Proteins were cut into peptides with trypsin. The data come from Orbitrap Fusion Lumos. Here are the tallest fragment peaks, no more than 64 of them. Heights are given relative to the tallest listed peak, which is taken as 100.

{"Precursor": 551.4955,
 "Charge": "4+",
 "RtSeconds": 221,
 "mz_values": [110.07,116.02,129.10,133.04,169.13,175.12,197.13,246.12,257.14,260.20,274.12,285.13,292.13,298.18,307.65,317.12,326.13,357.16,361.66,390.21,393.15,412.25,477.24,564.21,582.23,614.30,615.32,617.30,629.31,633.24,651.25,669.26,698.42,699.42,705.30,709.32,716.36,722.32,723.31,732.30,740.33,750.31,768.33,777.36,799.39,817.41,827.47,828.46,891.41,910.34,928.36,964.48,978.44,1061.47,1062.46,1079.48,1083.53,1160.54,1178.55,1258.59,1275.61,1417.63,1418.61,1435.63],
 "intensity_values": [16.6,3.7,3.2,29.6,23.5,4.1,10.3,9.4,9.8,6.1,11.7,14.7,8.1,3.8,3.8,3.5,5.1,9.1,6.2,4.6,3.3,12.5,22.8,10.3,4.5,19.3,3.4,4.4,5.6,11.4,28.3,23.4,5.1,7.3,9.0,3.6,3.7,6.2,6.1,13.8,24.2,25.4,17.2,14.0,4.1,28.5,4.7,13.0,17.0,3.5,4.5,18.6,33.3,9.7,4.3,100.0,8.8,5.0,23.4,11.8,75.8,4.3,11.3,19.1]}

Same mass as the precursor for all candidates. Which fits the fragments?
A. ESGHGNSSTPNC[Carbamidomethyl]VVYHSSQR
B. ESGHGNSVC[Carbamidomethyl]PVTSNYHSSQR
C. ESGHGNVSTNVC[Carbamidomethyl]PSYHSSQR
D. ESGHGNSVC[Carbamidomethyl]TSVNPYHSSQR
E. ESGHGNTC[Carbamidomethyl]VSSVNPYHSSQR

Final answer: B, ESGHGNSVC[Carbamidomethyl]PVTSNYHSSQR. Matched b and y ion counts: 8 for A, 16 for B, 9 for C, 12 for D and 7 for E.

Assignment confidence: confident, 99%
Marked peaks:
175.12,y1
390.21,y3
477.24,y4
614.30,y5
307.65,y5^2+
777.36,y6
891.41,y7
978.44,y8
1079.48,y9
1178.55,y10
1275.61,y11
1435.63,y12
582.23,b6
669.26,b7
768.33,b8
928.36,b9
1061.47,y9-H2O
1062.46,y9-NH3
1160.54,y10-H2O
1258.59,y11-NH3
629.31,y11-H2O^2+
1417.63,y12-H2O
1418.61,y12-NH3
709.32,y12-H2O^2+
393.15,b4-H2O
564.21,b6-H2O
651.25,b7-H2O
326.13,b7-H2O^2+
750.31,b8-H2O
910.34,b9-H2O
705.30,b14-NH3^2+
740.33,a8
169.13,internal PV-CO
197.13,internal PV
298.18,internal PVT
357.16,internal VC[Carbamidomethyl]P
110.07,immonium H
133.04,immonium C(cam)